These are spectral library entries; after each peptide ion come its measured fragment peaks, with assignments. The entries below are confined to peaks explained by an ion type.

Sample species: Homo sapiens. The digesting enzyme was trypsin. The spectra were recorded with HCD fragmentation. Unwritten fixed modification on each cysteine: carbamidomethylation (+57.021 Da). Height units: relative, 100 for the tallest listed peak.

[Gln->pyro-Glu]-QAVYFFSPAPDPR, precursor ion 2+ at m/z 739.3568
175.118[8] y1
235.107[3] internal FS
254.149[3] a3
255.146[6] y2-NH3
272.171[100] y2
282.145[9] b3
311.139[4] internal YF
381.177[2] internal PAPD
382.176[2] internal FFS
417.212[18] a4
445.207[46] b4
484.251[3] y4
564.280[6] a5
592.274[15] b5
652.340[38] y6
721.368[2] y7-H2O
886.440[40] y8
1033.504[16] y9
ID confidence: very high

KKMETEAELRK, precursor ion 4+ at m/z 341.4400
102.056[87] imm(E)
104.054[29] imm(M)
129.103[100] b2 2+
130.087[31] y1-NH3
147.113[26] y1
173.093[22] internal EA-CO
201.087[12] internal EA
203.104[23] internal ET-CO
208.653[30] y3 2+
231.098[15] internal ET
240.172[13] b2-NH3
264.170[15] y4-H2O 2+
286.187[11] y2-NH3
303.215[24] y2
308.693[31] y5 2+
337.185[16] parent-NH3 4+
337.438[11] parent-NH3 4+ iso1
364.209[41] y6-H2O 2+
371.212[10] b3-NH3
416.299[51] y3
545.342[34] y4
616.379[34] y5
ID confidence: very high